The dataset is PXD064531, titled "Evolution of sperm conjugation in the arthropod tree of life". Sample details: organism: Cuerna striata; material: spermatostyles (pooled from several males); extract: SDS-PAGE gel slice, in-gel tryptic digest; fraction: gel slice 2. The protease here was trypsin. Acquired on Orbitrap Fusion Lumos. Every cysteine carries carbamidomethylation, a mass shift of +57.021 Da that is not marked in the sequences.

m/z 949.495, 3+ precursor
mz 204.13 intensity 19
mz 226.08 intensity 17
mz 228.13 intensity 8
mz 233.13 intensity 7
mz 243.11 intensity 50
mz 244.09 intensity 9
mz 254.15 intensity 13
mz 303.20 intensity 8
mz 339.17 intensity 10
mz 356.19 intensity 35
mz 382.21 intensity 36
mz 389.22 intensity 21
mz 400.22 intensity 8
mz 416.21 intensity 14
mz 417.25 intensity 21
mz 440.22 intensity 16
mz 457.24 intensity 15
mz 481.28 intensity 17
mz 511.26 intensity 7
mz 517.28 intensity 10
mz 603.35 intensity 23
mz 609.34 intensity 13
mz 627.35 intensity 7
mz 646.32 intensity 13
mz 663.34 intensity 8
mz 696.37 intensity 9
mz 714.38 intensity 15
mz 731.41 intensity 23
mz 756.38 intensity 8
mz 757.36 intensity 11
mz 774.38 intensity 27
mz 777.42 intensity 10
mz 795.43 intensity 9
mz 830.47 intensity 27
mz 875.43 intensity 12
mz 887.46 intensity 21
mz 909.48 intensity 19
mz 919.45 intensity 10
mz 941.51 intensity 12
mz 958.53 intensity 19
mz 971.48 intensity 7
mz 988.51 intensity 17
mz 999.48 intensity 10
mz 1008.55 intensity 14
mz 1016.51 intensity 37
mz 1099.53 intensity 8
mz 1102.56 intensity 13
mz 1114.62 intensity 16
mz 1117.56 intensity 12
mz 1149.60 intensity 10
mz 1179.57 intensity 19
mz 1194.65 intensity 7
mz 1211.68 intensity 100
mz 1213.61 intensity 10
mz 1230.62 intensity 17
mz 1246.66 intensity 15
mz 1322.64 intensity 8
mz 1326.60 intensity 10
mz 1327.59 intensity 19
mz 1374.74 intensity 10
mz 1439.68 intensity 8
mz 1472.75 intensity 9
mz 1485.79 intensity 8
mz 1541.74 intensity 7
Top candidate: NQLTPYKQEQLEYPGVQVQSVNVGK
P(correct): 99%
Molecular formula: C126H200N34O41
Precursor neutral mass: 2845.463 Da
Annotated peaks:
ion	m/z
y2	204.13
y3	303.20
y4	417.25
y6	603.35
y7	731.41
y8	830.47
y9	958.53
y11	1114.62
y12	1211.68
y13	1374.74
b2	243.11
b3	356.19
b4	457.24
b9	1102.56
b10	1230.62
b12	1472.75
y4-NH3	400.22
y7-NH3	714.38
y9-NH3	941.51
y12-NH3	1194.65
b2-NH3	226.08
b3-NH3	339.17
b4-NH3	440.22
b11-H2O 2+	663.34
internal VQ	228.13
internal PGV	254.15
internal PGVQ	382.21
internal PYK	389.22
internal PGVQV	481.28
internal PYKQ	517.28
internal PGVQVQ	609.34
internal PYKQE	646.32
internal PYKQEQ	774.38